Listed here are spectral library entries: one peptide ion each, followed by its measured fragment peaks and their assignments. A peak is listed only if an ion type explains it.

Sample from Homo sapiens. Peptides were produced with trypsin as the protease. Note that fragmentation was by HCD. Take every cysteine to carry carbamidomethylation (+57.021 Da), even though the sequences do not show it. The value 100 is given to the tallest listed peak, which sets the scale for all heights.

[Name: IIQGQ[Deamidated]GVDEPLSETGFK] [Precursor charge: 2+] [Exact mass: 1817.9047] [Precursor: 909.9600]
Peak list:
147.1123  7 "y1"
173.1281  5 "internal LS-28"
186.0871  22 "internal QG"
187.0708  5 "internal GQ[Deamidated]"
199.1806  60 "a2"
201.1241  5 "internal LS"
227.1756  41 "b2"
242.1493  6 "internal IQ"
294.1808  6 "y2"
315.1294  27 "internal QGQ[Deamidated]"
351.2016  18 "y3"
355.2350  19 "b3"
412.2552  6 "b4"
428.2138  10 "internal IQGQ[Deamidated]"
452.2487  35 "y4"
581.2975  7 "y5"
668.3256  26 "y6"
787.8657  32 "y15-18^2"
812.4142  6 "b8"
878.4601  100 "y8"
989.5020  9 "y9-18"
1007.5002  42 "y9"
1122.5284  84 "y10"
1221.5964  18 "y11"
1278.6141  93 "y12"
1389.6427  6 "y13-18"
1407.6637  16 "y13"
1446.6708  6 "y14-18"
1464.6791  72 "y14"
1592.7399  20 "y15"
Chance of being right: 99%

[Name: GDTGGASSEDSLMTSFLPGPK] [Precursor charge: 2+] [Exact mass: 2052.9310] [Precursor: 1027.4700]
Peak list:
120.0810  12 "Imm-F"
129.1025  3 "y1-18"
147.1131  3 "y1"
159.0764  4 "internal TG"
173.0555  3 "b2"
198.0870  3 "internal TGG-18"
201.1230  3 "internal SL"
216.0977  13 "internal TGG"
244.1658  12 "y2"
274.1037  2 "b3"
287.1342  3 "internal TGGA"
301.1872  10 "y3"
313.1173  2 "b4-18"
370.1343  3 "b5-18"
380.2316  3 "y4-18"
388.1466  4 "b5"
398.2400  100 "y4"
441.1698  13 "b6-18"
459.1832  12 "b6"
511.3251  15 "y5"
528.2041  8 "b7-18"
546.2159  4 "b7"
633.2474  3 "b8"
658.3945  3 "y6"
745.4230  18 "y7"
846.4765  23 "y8"
977.5111  27 "y9"
1090.5884  9 "y10"
1177.6163  12 "y11"
1292.6455  14 "y12"
1421.7014  3 "y13"
Chance of being right: 99%

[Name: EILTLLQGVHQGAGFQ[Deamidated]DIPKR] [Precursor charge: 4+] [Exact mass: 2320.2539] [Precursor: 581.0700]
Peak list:
101.0714  9 "Imm-Q"
102.0555  11 "a1"
110.0717  23 "Imm-H"
120.0809  100 "Imm-F"
175.1195  19 "y1"
215.1392  53 "a2"
243.1340  14 "b2"
400.2668  23 "y3"
513.3504  22 "y4"
628.3810  11 "y5"
677.8500  8 "y12^2"
757.4184  8 "y6"
811.4039  10 "y15-17^2"
876.4645  7 "y16^2"
961.5135  7 "y8"
1089.5729  11 "y10"
Chance of being right: 99%